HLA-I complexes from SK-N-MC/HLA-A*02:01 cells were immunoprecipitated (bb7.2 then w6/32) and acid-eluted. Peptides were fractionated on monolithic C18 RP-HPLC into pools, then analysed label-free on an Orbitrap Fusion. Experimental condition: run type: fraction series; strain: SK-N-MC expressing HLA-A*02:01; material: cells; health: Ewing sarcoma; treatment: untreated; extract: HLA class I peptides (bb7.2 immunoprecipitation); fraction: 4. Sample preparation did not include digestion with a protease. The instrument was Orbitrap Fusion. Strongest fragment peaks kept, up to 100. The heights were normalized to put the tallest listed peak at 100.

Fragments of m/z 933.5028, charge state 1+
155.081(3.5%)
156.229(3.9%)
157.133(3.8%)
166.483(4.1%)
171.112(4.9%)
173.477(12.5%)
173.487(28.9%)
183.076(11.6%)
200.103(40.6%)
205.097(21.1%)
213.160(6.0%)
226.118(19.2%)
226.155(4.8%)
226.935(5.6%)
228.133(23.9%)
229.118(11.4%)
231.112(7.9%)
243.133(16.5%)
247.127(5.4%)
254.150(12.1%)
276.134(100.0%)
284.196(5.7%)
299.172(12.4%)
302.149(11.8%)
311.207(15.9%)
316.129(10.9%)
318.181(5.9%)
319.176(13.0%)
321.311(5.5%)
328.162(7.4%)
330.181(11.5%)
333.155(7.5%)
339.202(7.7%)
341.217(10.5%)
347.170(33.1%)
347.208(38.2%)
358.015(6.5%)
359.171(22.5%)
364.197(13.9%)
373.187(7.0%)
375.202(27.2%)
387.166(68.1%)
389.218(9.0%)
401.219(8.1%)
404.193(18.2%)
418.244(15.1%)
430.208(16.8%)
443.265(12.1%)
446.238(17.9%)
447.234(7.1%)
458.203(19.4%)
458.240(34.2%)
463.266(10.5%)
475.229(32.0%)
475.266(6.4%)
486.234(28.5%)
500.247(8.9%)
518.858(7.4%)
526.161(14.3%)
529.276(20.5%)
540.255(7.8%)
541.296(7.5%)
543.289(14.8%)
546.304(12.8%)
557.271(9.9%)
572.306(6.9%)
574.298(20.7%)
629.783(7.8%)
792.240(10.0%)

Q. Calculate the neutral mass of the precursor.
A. The value is 932.496 Da, the product of (m/z − 1.00728) and 1.

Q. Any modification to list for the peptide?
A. No modification to report.

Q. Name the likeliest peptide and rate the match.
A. AQFGAVLEV
Confidence: high

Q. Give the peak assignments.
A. 200.10 b2; 228.13 internal GAV; 229.12 y2-H2O; 247.13 y2; 276.13 internal FGA; 284.20 internal AVL; 319.18 a3; 333.16 internal QFG; 341.22 internal GAVL; 347.17 b3; 375.20 internal FGAV; 387.17 b4-NH3; 404.19 b4; 447.23 a5; 458.20 b5-NH3; 475.23 b5; 546.30 a6; 557.27 b6-NH3; 574.30 b6

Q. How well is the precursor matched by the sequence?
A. The calculated m/z is 933.5040, so the error is -1.3 ppm.

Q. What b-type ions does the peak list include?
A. b2, b3, b4, b5 and b6.